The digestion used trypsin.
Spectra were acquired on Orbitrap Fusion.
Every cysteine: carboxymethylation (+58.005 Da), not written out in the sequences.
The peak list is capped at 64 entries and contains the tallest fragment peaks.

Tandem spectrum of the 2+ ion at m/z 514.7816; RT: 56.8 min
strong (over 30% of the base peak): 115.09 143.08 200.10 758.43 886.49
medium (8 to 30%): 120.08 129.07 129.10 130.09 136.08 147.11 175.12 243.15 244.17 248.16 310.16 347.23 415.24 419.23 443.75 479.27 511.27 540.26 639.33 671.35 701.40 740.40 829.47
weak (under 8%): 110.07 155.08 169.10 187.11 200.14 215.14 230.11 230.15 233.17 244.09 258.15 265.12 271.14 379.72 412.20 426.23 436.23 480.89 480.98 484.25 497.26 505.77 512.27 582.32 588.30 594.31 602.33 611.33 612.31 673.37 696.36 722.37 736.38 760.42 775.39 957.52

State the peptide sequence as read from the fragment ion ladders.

Precursor m/z = 514.7816, charge = 2+, neutral mass = 1027.549 Da.

Reading the y ions from the C-terminus, with water plus a proton (19.018) as the start:
y1 147.11: +128.09 = K
y2 248.16: +101.05 = T
y3 347.23: +99.07 = V
y4 701.40: +354.17 = K(+226.08)
y5 758.43: +57.03 = G
y6 829.47: +71.04 = A
y7 886.49: +57.02 = G
y8 957.52: +71.03 = A
Intact peptide (MH+) less the final y ion: 71.04 = A

b series from the N-terminal end, starting value H+ (1.007):
b2 143.08: +142.07 = tentatively A + A
b3 200.10: +57.02 = G
b4 271.14: +71.04 = A

The match is the peptide AAGAGK[+226.0776]VTK. Its calculated mass is 1027.548 Da.

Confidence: fairly high
Ion assignments: {"a2": 115.09, "int AG": 129.07, "y1-H2O": 129.10, "y1-NH3": 130.09, "b2": 143.08, "y1": 147.11, "b3": 200.10, "y2-H2O": 230.15, "a4": 243.15, "y2": 248.16, "b4": 271.14, "y3": 347.23, "y5++": 379.72, "int GK[+226.0776]": 412.20, "y6++": 415.24, "y7++": 443.75, "y8++": 479.27, "precursor-H2O++": 505.77, "int GK[+226.0776]V": 511.27, "int GAGK[+226.0776]": 540.26, "y4": 701.40, "y5": 758.43, "y6": 829.47, "y7": 886.49, "y8": 957.52}